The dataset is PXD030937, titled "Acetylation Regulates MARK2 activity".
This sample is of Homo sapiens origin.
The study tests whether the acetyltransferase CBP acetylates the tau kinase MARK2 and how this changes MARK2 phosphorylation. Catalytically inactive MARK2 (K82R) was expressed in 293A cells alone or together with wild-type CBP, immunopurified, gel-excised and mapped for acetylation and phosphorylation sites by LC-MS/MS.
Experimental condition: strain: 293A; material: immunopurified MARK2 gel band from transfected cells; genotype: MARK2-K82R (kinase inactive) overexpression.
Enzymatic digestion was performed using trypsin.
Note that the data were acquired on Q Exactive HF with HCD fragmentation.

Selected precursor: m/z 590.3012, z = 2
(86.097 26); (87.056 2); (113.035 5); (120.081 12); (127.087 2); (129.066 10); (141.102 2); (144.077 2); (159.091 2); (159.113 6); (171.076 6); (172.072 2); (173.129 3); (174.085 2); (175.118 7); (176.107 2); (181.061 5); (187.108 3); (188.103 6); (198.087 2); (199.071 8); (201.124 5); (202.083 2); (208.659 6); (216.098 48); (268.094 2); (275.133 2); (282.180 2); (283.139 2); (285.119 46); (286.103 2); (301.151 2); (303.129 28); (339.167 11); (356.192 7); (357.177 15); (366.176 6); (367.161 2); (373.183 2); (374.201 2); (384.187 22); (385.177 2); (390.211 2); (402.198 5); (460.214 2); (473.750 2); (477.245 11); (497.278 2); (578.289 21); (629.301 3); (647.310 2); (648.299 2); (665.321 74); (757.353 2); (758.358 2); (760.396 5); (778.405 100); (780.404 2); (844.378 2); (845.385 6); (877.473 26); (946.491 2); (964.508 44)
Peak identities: 86.097 -> immonium L/I; 87.056 -> immonium N; 159.113 -> int(SV-CO); 173.129 -> int(LS-CO); 175.118 -> y1; 187.108 -> int(SV); 188.103 -> a2; 198.087 -> b2-H2O; 199.071 -> b2-NH3; 201.124 -> int(LS); 202.083 -> int(NS); 216.098 -> b2; 275.133 -> a3; 283.139 -> int(NSV-H2O); 285.119 -> b3-H2O; 286.103 -> b3-NH3; 301.151 -> int(NSV); 303.129 -> b3; 373.183 -> y3-NH3; 374.201 -> a4; 384.187 -> b4-H2O; 390.211 -> y3; 402.198 -> b4; 460.214 -> y4-NH3; 473.750 -> y9-H2O^2+; 477.245 -> y4; 578.289 -> y5; 647.310 -> y6-H2O; 648.299 -> y6-NH3; 665.321 -> y6; 760.396 -> y7-H2O; 778.405 -> y7; 877.473 -> y8; 946.491 -> y9-H2O; 964.508 -> y9
Possible peptides:
- TNSVLSTSTNR (prob. 99%)
Formula: C46H82N16O20
Theoretical neutral mass: 1178.5891 Da
Precursor error: -1.1 ppm
Share of listed intensity explained: 81%
Bond coverage: 8 of 10
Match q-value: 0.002
From protein: Serine/threonine-protein kinase MARK2 (MARK2, Q7KZI7)
Protein positions: 472-482
Observed mass: 1178.588 Da
Residues the ladder does not order: T1-N2, T9-N10